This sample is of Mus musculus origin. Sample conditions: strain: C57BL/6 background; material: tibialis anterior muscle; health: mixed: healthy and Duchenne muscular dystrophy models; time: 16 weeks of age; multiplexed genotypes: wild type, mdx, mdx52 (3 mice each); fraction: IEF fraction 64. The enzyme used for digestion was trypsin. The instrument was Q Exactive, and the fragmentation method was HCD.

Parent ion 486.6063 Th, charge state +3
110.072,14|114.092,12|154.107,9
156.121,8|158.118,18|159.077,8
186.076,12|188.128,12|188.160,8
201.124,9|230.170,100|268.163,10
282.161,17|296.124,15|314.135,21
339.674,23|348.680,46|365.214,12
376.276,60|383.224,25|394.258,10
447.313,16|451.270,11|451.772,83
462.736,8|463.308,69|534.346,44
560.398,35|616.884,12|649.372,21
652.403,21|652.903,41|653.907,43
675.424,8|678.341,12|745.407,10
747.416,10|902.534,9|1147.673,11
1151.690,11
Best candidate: (+229.16)-H(+15.99)PTDLDASK(+229.16)
Reliability: probable, 90%
Molecular formula: C57[13C]8H106N14[15N]2O21 | Error: +3.0 ppm | Share of listed intensity explained: 51% | Bond coverage: 6 of 8 | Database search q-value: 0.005 | Organism: Mus musculus
Explained peaks: 110.07 -> immonium H, 230.17 -> intact tag, 282.16 -> b3-H2O++, 296.12 -> PTD-H2O internal, 314.14 -> PTD internal, 339.67 -> b4-H2O++, 348.68 -> b4++, 376.28 -> y1, 383.22 -> b1, 462.74 -> b6++, 463.31 -> y2, 534.35 -> y3, 649.37 -> y4, 678.34 -> b4-H2O